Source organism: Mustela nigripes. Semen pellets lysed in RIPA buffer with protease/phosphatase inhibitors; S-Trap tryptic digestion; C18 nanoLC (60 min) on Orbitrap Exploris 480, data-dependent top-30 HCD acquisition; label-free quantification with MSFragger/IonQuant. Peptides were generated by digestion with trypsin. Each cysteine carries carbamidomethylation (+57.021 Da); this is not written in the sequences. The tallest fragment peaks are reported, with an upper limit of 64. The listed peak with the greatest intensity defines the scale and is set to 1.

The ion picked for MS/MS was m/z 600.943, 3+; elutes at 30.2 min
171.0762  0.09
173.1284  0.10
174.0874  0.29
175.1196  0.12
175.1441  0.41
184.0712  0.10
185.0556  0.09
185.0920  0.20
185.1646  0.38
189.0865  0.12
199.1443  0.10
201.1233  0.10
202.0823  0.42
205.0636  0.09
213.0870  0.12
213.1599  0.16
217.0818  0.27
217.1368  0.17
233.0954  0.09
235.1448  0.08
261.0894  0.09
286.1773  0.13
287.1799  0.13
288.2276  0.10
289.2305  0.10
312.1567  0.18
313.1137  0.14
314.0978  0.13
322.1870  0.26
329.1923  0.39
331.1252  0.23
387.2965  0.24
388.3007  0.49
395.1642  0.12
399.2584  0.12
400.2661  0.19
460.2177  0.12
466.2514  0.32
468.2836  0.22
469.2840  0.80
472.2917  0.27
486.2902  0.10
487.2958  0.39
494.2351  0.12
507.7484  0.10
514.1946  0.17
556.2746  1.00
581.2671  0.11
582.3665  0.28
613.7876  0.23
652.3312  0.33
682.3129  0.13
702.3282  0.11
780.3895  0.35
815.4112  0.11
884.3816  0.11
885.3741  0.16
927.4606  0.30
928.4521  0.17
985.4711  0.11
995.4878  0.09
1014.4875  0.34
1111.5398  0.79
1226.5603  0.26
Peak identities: 174.09 a2+, 175.12 y1+, 184.07 b2-H2O+, 185.06 b2-NH3+, 185.09 internal PS, 202.08 b2+, 213.09 internal DP, 233.10 internal EM-CO, 261.09 internal EM, 313.11 b3-H2O+, 314.10 b3-NH3+, 329.19 y3+, 331.13 b3+, 460.22 internal PSFQ, 466.25 y4+, 507.75 y8++, 556.27 y9++, 613.79 y10++, 652.33 y5+, 780.39 y6+, 927.46 y7+, 1014.49 y8+, 1111.54 y9+, 1226.56 y10+
Candidate: NSEMIDPSFQWHGPR
Match probability: 99%
Other contenders: none found
Modifications: none | Formula: C79H113N23O24S | Theoretical neutral mass: 1799.8050 Da | Share of listed intensity explained: 46% | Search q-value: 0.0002 | Observed mass: 1799.807 Da | Residues whose order the peaks leave open: N1-S2, M4-I5, G13-P14
Another precursor seems to contribute: TDLEKDIVSDTSGDFR (3+), giving 217.08 b2+, 322.19 y2+, 494.24 y4+, 581.27 y5+, 682.31 y6+, 702.33 b6+, 815.41 b7+